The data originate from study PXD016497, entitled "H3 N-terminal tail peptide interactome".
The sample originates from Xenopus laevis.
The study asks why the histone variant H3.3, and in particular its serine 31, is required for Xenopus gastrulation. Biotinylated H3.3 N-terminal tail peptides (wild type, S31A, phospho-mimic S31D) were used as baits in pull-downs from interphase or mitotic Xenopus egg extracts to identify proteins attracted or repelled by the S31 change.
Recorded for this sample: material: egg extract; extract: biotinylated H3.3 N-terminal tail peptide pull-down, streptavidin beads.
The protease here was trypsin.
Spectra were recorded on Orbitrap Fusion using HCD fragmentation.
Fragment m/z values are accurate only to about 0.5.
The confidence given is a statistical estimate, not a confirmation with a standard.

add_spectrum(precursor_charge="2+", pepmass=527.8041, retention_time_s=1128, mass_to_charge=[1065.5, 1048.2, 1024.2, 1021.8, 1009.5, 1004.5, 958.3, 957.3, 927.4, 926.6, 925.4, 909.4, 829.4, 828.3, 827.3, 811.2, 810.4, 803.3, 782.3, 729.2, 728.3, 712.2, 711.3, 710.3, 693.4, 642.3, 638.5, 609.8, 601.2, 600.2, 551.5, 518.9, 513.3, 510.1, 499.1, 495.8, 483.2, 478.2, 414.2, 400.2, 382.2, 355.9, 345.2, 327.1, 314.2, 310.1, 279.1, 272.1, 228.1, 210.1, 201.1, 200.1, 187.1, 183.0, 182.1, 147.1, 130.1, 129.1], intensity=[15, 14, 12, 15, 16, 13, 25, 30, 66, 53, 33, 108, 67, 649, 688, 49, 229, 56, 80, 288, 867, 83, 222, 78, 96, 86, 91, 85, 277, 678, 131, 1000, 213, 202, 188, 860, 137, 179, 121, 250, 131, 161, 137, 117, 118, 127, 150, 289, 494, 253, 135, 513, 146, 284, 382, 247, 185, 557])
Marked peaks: y2 +PR = 272.1, y3 +Q = 400.2, y4 +I = 513.3, y5 +S = 600.2, y6 +Q = 728.3, y7 +V = 827.3, y7^2 = 414.2, y8 +V = 926.6, b2 +QV = 228.1, b3 +V = 327.1, y3-H2O = 382.2, y6-H2O = 710.3, y6-NH3 = 711.3, y7-NH3 = 810.4, y8-NH3 = 909.4, b2-H2O = 210.1, b3-NH3 = 310.1, a2 = 200.1, prec-H2O^2 = 518.9, y5 iso1 = 601.2, y6-NH3 iso1 = 712.2, y6 iso1 = 729.2, y7-NH3 iso1 = 811.2
Suggested sequence: QVVQSIQPR (0.99)
Mods: none
Chemical formula: C45H79N15O14
Mass error: +0.5 ppm
Stretches of unproven order: P8-R9